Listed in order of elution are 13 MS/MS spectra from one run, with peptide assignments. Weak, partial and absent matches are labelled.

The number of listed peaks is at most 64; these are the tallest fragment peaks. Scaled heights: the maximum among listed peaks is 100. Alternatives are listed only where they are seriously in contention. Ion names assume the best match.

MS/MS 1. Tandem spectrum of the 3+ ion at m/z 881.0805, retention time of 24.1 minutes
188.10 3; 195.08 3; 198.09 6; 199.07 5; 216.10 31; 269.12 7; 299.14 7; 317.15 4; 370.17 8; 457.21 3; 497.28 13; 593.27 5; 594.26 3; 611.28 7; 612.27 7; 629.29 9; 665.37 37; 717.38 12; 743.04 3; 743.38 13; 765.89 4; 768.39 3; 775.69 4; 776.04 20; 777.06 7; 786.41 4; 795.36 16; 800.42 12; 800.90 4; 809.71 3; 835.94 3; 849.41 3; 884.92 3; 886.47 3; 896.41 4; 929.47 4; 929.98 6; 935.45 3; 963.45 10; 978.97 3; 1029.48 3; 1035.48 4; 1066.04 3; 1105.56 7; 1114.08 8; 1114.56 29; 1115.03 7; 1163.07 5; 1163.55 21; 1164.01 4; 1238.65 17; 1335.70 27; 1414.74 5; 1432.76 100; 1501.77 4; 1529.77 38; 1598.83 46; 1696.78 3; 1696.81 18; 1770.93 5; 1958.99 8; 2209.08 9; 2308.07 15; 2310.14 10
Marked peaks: 497.28 = y_4, 665.37 = y_6, 1238.65 = y_12, 1335.70 = y_13, 1432.76 = y_14, 1696.81 = y_16, 216.10 = b_2, 317.15 = b_3, 1414.74 = y_14-H2O, 1501.77 = y_15-H3PO4, 1598.83 = y_16-H3PO4, 1770.93 = y_18-H3PO4, 1958.99 = y_20-H3PO4, 2308.07 = y_23-NH3, 198.09 = b_2-H2O, 199.07 = b_2-NH3, 299.14 = b_3-H2O, 188.10 = a_2, 269.12 = int(PGN), 370.17 = int(TPGN), 457.21 = int(PGNTS)
Sequence: NTTPGNTSTAPS(ph)PPPSSSSKPAPPQR (0.90)

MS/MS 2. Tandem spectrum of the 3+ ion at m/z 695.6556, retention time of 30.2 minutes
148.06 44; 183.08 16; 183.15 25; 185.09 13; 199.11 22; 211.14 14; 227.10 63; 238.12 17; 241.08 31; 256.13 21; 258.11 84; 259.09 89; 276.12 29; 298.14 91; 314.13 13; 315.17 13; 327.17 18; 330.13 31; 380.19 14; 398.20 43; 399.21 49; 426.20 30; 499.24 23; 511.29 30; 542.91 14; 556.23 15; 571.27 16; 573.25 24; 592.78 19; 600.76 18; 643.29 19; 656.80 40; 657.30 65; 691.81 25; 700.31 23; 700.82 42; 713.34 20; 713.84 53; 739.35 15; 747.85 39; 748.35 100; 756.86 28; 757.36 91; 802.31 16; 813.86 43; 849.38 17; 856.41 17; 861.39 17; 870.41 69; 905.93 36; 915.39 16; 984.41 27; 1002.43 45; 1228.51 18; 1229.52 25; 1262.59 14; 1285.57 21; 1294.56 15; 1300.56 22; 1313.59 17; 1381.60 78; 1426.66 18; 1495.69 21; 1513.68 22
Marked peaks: 276.12 = y_2, 573.25 = y_5, 211.14 = b_2, 511.29 = b_6, 656.80 = b_13++, 713.34 = b_14++, 756.86 = b_15++, 258.11 = y_2-H2O, 259.09 = y_2-NH3, 330.13 = y_3-NH3, 556.23 = y_5-NH3, 747.85 = b_15-H2O++, 183.15 = a_2, 238.12 = int(PGT-H2O), 256.13 = int(PGT), 298.14 = int(PEA), 314.13 = int(SPE), 327.17 = int(PGTA), 380.19 = int(HEL), 398.20 = int(PGTAA), 426.20 = int(PEAQ)
Sequence: LPGTAAPAHDDHELSPEAQE (0.90)

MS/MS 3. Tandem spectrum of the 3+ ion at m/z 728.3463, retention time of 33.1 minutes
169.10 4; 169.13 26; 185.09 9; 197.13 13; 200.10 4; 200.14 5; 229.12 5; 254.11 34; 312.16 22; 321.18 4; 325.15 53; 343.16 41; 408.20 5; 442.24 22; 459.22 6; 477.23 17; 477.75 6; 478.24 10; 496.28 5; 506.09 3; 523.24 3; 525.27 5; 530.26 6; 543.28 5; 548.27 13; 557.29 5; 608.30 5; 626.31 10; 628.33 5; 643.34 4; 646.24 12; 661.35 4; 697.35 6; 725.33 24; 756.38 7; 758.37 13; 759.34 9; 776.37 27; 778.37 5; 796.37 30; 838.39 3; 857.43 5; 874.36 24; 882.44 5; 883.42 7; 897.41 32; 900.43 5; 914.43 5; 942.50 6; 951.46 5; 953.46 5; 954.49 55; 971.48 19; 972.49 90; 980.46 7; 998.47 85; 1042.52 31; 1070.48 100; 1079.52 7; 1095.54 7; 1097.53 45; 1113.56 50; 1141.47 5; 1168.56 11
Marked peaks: 321.18 = y_3, 408.20 = y_4, 646.24 = y_6, 874.36 = y_8, 1070.48 = y_10, 778.37 = y_16++, 200.14 = b_2, 557.29 = b_5, 628.33 = b_6, 756.38 = b_7, 900.43 = b_9, 971.48 = b_10, 1042.52 = b_11, 1113.56 = b_12, 477.23 = y_5-H3PO4, 548.27 = y_6-H3PO4, 661.35 = y_7-H3PO4, 776.37 = y_8-H3PO4, 972.49 = y_10-H3PO4, 882.44 = b_9-H2O, 883.42 = b_9-NH3, 953.46 = b_10-H2O, 1095.54 = b_12-H2O, 169.10 = int(AP), 169.13 = int(PV-CO), 197.13 = int(PV), 200.10 = int(AQ), 229.12 = int(VE), 312.16 = int(PVD), 496.28 = int(PVDLA)
Sequence: AKVEEAQGSAAAPVDLAS(ph)SSSK (0.70); or AKVEEAQGSAAAPVDLASS(ph)SSK (0.25)

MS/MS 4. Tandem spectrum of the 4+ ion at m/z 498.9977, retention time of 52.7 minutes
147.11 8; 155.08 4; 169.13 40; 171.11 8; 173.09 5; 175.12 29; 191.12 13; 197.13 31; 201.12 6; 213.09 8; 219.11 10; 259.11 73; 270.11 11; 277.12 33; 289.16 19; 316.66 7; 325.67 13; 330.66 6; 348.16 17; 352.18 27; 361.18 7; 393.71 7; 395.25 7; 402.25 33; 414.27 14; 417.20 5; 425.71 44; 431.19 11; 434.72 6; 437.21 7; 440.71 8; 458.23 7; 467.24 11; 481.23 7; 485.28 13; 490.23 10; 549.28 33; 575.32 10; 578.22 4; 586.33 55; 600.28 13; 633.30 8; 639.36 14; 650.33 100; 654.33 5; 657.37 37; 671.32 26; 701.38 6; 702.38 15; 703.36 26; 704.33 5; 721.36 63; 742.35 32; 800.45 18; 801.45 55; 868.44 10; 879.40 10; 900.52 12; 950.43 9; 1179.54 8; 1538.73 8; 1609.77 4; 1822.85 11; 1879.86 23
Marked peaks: 175.12 = y_1, 437.21 = y_3, 219.11 = y_3++, 600.28 = y_4, 671.32 = y_5, 742.35 = y_6, 879.40 = y_7, 1538.73 = y_13, 1609.77 = y_14, 171.11 = b_2
Sequence: LGPDATMKDIAHAAYFDR selected as M+1 (0.90)

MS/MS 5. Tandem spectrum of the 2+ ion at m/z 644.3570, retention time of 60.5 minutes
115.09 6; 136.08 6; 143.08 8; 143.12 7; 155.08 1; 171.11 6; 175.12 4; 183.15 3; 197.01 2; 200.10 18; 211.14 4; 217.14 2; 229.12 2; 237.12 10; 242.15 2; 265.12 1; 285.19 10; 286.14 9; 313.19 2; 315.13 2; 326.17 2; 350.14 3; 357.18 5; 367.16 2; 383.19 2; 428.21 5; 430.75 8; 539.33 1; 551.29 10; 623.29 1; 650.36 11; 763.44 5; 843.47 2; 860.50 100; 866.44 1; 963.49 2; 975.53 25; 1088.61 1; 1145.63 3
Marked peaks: 175.12 = y_1, 551.29 = y_4, 650.36 = y_5, 763.44 = y_6, 860.50 = y_7, 430.75 = y_7++, 975.53 = y_8, 1088.61 = y_9, 1145.63 = y_10, 143.08 = b_2, 200.10 = b_3, 313.19 = b_4, 428.21 = b_5, 843.47 = y_7-NH3, 115.09 = a_2, 285.19 = a_4, 143.12 = int(GL-CO), 171.11 = int(GL), 183.15 = int(PL-CO), 211.14 = int(PL), 229.12 = int(LD), 242.15 = int(AGL), 286.14 = int(GLD), 326.17 = int(LDP), 357.18 = int(AGLD), 383.19 = int(GLDP), 136.08 = Y immonium
Sequence: AAGLDPLVNYVR (0.99)

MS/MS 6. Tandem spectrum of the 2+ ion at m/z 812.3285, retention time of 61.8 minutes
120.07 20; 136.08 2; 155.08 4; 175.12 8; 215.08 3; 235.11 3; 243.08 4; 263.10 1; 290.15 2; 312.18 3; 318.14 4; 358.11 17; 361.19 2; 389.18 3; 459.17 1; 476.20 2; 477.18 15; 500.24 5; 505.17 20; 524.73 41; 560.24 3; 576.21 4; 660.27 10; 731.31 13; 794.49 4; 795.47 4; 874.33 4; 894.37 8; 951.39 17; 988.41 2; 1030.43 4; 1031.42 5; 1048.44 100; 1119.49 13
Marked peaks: 175.12 = y_1, 312.18 = y_2, 500.24 = y_4, 660.27 = y_5, 731.31 = y_6, 894.37 = y_7, 951.39 = y_8, 476.20 = y_8++, 1048.44 = y_9, 524.73 = y_9++, 1119.49 = y_10, 560.24 = y_10++, 243.08 = b_2, 358.11 = b_3, 505.17 = b_4, 576.21 = b_5, 1031.42 = y_9-NH3, 215.08 = a_2, 477.18 = a_4, 155.08 = int(PG), 235.11 = int(YA), 263.10 = int(DF), 318.14 = int(PGY), 389.18 = int(APGY), 136.08 = Y immonium
Sequence: C(pyrocam)VDFAPGYAC(cam)GMHR (0.75); or other (0.25)

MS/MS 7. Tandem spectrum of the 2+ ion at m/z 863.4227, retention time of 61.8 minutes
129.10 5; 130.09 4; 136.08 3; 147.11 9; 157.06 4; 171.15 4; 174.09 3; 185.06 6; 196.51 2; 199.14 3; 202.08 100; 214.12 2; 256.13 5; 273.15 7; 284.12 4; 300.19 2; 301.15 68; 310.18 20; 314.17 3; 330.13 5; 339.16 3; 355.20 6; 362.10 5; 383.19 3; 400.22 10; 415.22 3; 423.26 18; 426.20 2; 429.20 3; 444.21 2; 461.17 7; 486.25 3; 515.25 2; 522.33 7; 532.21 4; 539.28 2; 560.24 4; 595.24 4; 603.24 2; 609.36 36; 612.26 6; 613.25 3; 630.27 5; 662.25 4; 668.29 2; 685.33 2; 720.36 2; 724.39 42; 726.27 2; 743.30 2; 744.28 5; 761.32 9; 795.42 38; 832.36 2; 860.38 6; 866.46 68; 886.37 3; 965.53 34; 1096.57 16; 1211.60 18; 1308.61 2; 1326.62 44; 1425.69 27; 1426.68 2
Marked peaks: 147.11 = y_1, 310.18 = y_2, 423.26 = y_3, 522.33 = y_4, 609.36 = y_5, 724.39 = y_6, 795.42 = y_7, 866.46 = y_8, 965.53 = y_9, 1096.57 = y_10, 1211.60 = y_11, 1326.62 = y_12, 1425.69 = y_13, 202.08 = b_2, 301.15 = b_3, 400.22 = b_4, 515.25 = b_5, 630.27 = b_6, 761.32 = b_7, 860.38 = b_8, 129.10 = y_1-H2O, 130.09 = y_1-NH3, 1308.61 = y_12-H2O, 185.06 = b_2-NH3, 284.12 = b_3-NH3, 383.19 = b_4-NH3, 612.26 = b_6-H2O, 613.25 = b_6-NH3, 743.30 = b_7-H2O, 174.09 = a_2, 273.15 = a_3, 171.15 = int(VV-CO), 199.14 = int(VV), 214.12 = int(NV), 300.19 = int(SVL), 314.17 = int(VVD), 330.13 = int(VDD), 362.10 = int(DDM), 415.22 = int(N(deam)SVL), 429.20 = int(VVDD), 461.17 = int(VDDM), 136.08 = Y immonium
Sequence: SNVVDDMVAAN(deam)SVLYK (0.99)

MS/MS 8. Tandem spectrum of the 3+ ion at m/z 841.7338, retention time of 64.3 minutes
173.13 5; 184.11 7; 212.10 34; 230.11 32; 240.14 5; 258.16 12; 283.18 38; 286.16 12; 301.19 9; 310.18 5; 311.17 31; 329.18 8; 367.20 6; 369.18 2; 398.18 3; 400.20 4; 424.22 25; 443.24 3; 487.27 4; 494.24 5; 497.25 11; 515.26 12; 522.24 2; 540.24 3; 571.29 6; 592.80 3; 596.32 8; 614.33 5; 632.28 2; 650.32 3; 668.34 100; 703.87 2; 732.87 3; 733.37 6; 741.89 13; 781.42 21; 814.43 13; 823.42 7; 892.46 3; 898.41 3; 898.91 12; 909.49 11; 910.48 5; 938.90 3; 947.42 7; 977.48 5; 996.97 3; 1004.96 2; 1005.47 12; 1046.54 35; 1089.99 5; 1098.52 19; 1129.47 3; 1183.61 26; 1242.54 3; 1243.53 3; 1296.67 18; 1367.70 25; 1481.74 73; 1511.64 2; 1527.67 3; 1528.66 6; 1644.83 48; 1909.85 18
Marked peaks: 310.18 = y_2, 367.20 = y_3, 424.22 = y_4, 571.29 = y_5, 668.34 = y_6, 781.42 = y_7, 909.49 = y_8, 1046.54 = y_9, 1183.61 = y_10, 1296.67 = y_11, 1367.70 = y_12, 1481.74 = y_13, 1644.83 = y_14, 898.41 = y_15++, 1909.85 = y_16, 1004.96 = y_17++, 230.11 = b_3, 329.18 = b_4, 515.26 = b_5, 614.33 = b_6, 892.46 = y_8-NH3, 732.87 = y_13-NH3++, 212.10 = b_3-H2O, 311.17 = b_4-H2O, 497.25 = b_5-H2O, 596.32 = b_6-H2O, 1098.52 = b_20-H2O++, 301.19 = a_4, 487.27 = a_5, 258.16 = int(VW-CO), 286.16 = int(VW), 400.20 = int(WVN), 522.24 = int(PFGGY)
Sequence: AGTVWVNC(triox)YNALHHQLPFGGYK (0.85); or other (0.15)

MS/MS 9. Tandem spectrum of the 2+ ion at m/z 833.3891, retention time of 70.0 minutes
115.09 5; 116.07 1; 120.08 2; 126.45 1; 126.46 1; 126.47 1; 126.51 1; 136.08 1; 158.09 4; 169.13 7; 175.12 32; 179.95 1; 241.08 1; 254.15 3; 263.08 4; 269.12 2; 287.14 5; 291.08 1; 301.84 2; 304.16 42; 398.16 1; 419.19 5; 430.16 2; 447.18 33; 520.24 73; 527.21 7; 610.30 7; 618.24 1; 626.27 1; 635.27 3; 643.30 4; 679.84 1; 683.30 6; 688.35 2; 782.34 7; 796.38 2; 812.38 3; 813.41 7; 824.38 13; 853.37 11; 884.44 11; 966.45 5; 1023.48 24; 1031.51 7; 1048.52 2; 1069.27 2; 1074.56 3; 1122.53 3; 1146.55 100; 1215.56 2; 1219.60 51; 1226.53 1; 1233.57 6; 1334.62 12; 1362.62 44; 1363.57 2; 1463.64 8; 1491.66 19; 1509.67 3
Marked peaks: 175.12 = y_1, 304.16 = y_2, 520.24 = y_4, 635.27 = y_5, 782.34 = y_6, 853.37 = y_7, 966.45 = y_8, 1023.48 = y_9, 1122.53 = y_10, 1219.60 = y_11, 610.30 = y_11++, 688.35 = y_12++, 291.08 = b_2, 447.18 = b_3, 643.30 = b_5, 813.41 = b_7, 884.44 = b_8, 1031.51 = b_9, 1146.55 = b_10, 1233.57 = b_11, 1362.62 = b_12, 1491.66 = b_13, 158.09 = y_1-NH3, 287.14 = y_2-NH3, 618.24 = y_5-NH3, 679.84 = y_12-NH3++, 430.16 = b_3-NH3, 527.21 = b_4-NH3, 626.27 = b_5-NH3, 683.30 = b_6-NH3, 796.38 = b_7-NH3, 1215.56 = b_11-H2O, 263.08 = a_2, 419.19 = a_3, 1334.62 = a_12, 824.38 = precursor-H2O++, 254.15 = int(PVG), 120.08 = F immonium
Sequence: C(pyrocam)FRPVGLAFDSEER (0.75); or other (0.25)

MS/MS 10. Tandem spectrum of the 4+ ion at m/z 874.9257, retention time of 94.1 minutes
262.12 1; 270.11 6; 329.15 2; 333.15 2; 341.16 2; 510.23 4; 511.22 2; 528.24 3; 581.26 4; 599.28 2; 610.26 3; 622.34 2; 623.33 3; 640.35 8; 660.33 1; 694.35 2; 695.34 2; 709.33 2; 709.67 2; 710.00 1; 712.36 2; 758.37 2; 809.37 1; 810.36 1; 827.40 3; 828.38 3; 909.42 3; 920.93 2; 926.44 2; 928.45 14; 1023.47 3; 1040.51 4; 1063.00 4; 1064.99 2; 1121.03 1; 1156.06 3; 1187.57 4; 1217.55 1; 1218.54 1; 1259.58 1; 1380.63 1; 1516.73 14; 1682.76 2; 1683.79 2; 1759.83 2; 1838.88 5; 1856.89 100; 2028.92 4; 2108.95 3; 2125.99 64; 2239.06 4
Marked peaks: 640.35 = y_5, 758.37 = y_12++, 928.45 = y_15++, 1063.00 = y_18++, 528.24 = b_5, 599.28 = b_6, 712.36 = b_7, 827.40 = b_8, 1040.51 = b_10, 1187.57 = b_11, 622.34 = y_5-H2O, 623.33 = y_5-NH3, 1683.79 = y_13-H2O, 1838.88 = y_15-NH3, 510.23 = b_5-H2O, 511.22 = b_5-NH3, 581.26 = b_6-H2O, 694.35 = b_7-H2O, 695.34 = b_7-NH3, 809.37 = b_8-H2O, 810.36 = b_8-NH3, 909.42 = b_9-NH3, 1023.47 = b_10-NH3, 270.11 = int(PGD), 329.15 = int(DVN), 333.15 = int(NFA), 341.16 = int(PGW), 610.26 = int(PGDPGW)
Sequence: EVNNAALDVNFALPGDPGWPLNQMYEPPRDR selected as M+1 (0.85); or other (0.15)

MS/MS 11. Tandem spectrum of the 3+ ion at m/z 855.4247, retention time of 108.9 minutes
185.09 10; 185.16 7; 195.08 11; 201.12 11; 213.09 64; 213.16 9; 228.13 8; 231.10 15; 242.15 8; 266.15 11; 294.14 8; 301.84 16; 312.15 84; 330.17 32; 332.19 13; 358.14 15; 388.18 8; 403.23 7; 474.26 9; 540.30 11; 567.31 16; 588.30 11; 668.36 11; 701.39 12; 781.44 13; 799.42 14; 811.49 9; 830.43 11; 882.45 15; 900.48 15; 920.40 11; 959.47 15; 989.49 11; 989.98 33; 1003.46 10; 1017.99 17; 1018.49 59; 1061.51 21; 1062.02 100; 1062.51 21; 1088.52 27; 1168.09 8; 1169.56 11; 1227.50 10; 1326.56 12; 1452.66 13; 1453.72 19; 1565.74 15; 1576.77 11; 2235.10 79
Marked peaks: 332.19 = y_3, 403.23 = y_4, 474.26 = y_5, 588.30 = y_6, 701.39 = y_7, 830.43 = y_8, 959.47 = y_9, 1088.52 = y_10, 989.49 = y_18++, 1017.99 = y_19++, 1061.51 = y_20++, 2235.10 = y_21, 231.10 = b_2, 330.17 = b_3, 213.09 = b_2-H2O, 312.15 = b_3-H2O, 1003.46 = b_10-H2O, 185.16 = int(VL-CO), 201.12 = int(TV), 213.16 = int(VL), 228.13 = int(LN), 242.15 = int(QL)
Sequence: ETVLSGPTDVITQLEEELNAAGQK + a sodium ion in place of a proton (+21.982 Da) (site open) (0.90)

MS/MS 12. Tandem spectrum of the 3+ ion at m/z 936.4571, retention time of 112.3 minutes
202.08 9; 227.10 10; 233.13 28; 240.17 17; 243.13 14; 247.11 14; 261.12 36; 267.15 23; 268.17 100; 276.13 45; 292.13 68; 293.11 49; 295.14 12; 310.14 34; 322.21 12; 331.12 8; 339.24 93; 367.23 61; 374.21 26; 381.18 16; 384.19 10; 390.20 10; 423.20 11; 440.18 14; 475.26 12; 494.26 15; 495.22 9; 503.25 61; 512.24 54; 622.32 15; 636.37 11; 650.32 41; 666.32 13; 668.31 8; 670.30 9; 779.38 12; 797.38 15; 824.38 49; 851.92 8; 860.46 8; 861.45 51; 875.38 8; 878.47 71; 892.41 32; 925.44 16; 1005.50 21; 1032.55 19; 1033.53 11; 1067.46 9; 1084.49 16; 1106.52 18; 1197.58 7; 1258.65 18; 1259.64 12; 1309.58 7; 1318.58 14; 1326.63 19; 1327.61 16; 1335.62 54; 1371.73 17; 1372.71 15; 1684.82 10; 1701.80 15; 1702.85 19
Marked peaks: 310.14 = y_2, 1106.52 = y_8, 268.17 = b_3, 367.23 = b_4, 636.37 = b_7, 878.47 = b_9, 1032.55 = b_11, 1258.65 = b_13, 1371.73 = b_14, 292.13 = y_2-H2O, 293.11 = y_2-NH3, 440.18 = y_3-NH3, 860.46 = b_9-H2O, 861.45 = b_9-NH3, 1684.82 = b_17-NH3, 240.17 = a_3, 339.24 = a_4, 331.12 = int(SNE), 374.21 = int(PYL), 381.18 = int(PGPE), 384.19 = int(PTAN), 390.20 = int(LEF), 423.20 = int(FFQ), 494.26 = int(PGPEI), 503.25 = int(EPYL), 512.24 = int(PTANQ), 650.32 = int(PYLEF)
Sequence: GPLVPTANQPGPEISNEPYLEFFQY (0.90)

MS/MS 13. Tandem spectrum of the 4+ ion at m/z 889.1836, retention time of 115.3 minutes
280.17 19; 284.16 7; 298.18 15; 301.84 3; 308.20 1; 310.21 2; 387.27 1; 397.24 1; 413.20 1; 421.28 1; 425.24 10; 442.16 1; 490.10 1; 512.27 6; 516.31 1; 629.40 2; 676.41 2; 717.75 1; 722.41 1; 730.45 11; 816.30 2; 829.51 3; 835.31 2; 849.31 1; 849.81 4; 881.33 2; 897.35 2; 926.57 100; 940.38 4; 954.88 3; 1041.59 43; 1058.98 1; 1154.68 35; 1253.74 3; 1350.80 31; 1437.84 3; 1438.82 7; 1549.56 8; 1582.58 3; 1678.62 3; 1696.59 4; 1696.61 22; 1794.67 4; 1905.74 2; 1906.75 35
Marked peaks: 387.27 = y_3, 516.31 = y_4, 629.40 = y_5, 730.45 = y_6, 829.51 = y_7, 926.57 = y_8, 1041.59 = y_9, 1154.68 = y_10, 1253.74 = y_11, 1350.80 = y_12, 1437.84 = y_13, 442.16 = b_4, 816.30 = b_8, 1549.56 = b_14, 1696.61 = b_15, 897.35 = b_16++, 1906.75 = b_17, 1678.62 = b_15-H2O, 280.17 = int(PIS-H2O), 284.16 = int(SPV), 298.18 = int(PIS), 308.20 = int(PLP), 310.21 = int(PVI), 397.24 = int(ISPV), 413.20 = int(DPVT), 421.28 = int(PLPI), 425.24 = int(PVID)
Sequence: DPNN(deam)SSEADSC(cam)HYAFPLPISPVIDPVTLEVIR (0.50); or DPN(deam)NSSEADSC(cam)HYAFPLPISPVIDPVTLEVIR (0.45)

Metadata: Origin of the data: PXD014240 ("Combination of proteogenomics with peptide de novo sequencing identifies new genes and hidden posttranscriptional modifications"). Sample: Sordaria macrospora. Experimental condition: strain: R19027 (wild type); genotype: wild type; genome: PRJNA391581; material: mycelium; time: 7 days; medium: BMM liquid medium; method: trypsin digestion, pH 8. Proteins were proteolysed with trypsin.